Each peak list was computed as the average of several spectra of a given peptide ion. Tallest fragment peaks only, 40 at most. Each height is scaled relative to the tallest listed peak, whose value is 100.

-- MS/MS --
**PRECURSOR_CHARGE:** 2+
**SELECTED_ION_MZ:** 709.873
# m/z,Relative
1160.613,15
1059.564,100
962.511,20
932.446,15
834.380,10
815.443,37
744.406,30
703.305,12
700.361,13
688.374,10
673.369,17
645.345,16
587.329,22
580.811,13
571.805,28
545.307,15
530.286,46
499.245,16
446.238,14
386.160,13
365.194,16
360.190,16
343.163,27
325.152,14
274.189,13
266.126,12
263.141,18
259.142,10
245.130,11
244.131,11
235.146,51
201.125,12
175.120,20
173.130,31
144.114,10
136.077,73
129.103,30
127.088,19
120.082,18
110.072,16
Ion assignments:
120.082	imm(F)
144.114	a1
175.120	y1
245.130	int. PF
259.142	b2
343.163	b3-NH3
360.190	b3
446.238	y4
530.286	y10++
545.307	y5
571.805	y11-H2O++
580.811	y11++
673.369	y6
744.406	y7
815.443	y8
962.511	y9
1059.564	y10
1160.613	y11
Top candidate: K[+43.0058]STPFAAQVAAER, favoured; [+43.0058]-KSTPFAAQVAAER, outside chance
The doubt is over which residue is modified.
Organism: Escherichia coli

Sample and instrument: The sample under study is from Escherichia coli. The fragmentation method was HCD.